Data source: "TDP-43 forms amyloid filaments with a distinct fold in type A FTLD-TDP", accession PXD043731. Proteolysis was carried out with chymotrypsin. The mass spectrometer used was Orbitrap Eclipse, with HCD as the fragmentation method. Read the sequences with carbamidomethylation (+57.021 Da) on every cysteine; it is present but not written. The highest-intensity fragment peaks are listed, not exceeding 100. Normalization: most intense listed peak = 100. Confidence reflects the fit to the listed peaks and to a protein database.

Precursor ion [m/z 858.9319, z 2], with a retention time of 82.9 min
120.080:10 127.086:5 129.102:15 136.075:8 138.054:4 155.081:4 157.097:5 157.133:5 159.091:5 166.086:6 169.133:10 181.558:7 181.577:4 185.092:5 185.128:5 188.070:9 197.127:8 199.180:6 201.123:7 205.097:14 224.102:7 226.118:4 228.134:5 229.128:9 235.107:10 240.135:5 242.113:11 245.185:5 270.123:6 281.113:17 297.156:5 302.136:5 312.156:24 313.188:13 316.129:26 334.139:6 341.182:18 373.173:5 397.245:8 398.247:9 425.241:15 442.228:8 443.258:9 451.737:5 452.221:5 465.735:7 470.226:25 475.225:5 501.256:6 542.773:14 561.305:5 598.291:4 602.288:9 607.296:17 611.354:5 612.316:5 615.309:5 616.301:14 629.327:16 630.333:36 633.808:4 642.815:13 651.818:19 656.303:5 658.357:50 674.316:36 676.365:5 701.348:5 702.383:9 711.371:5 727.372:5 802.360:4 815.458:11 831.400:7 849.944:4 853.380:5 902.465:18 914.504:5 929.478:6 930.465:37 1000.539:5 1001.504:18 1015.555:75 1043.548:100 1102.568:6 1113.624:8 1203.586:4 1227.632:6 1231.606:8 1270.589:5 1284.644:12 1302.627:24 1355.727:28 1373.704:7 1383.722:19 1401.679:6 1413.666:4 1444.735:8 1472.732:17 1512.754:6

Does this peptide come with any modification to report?
Negative.

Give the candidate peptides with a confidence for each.
SSSGRPTASVIPSGVEW (0.99)

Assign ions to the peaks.
1043.548: b11
1015.555: a11
930.465: b10
674.316: y6
1355.727: a15
316.129: y2-H2O
470.226: int(PSGVE)
1383.722: b15
341.182: int(PSGV)
902.465: a10
205.097: y1
1284.644: b14
242.113: int(PSG)
397.245: int(SVIP)
831.400: b9
224.102: int(PSG-H2O)
465.735: b10 2+
1512.754: b16
1227.632: b13
334.139: y2
656.303: b7-NH3
373.173: int(SGVE)
475.225: b5
159.091: Imm-W